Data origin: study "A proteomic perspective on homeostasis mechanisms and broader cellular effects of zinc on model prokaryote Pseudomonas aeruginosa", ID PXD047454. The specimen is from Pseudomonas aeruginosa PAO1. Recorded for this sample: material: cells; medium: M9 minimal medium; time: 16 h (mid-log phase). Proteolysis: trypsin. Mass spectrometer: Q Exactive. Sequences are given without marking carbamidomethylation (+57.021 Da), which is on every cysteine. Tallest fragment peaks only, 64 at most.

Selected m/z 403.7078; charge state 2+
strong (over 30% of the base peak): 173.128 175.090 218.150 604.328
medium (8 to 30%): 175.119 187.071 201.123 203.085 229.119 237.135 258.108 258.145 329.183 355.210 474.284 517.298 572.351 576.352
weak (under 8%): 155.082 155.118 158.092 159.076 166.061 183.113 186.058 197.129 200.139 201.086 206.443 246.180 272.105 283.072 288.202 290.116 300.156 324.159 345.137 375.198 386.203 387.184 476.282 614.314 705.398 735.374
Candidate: AMSIGEAK
Chance of being right: 0.98
Mods: none
Theoretical neutral mass: 805.4004 Da
Precursor mass error: +0.8 ppm
Share of listed intensity explained: 67%
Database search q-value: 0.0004
Precursor neutral mass: 805.401 Da
Order not shown by the fragments: I4-E6, A7-K8
Peak assignments:
m/z 218.15: y2
m/z 517.30: y5
m/z 604.33: y6
m/z 735.37: y7
m/z 203.09: b2
m/z 290.12: b3
m/z 200.14: y2-H2O
m/z 201.12: y2-NH3
m/z 329.18: y3-H2O
m/z 386.20: y4-H2O
m/z 387.18: y4-NH3
m/z 272.11: b3-H2O
m/z 175.09: a2
m/z 159.08: GE-CO internal
m/z 187.07: GE internal
m/z 201.09: EA internal
m/z 258.11: GEA internal
m/z 258.15: SIG internal
m/z 300.16: IGE internal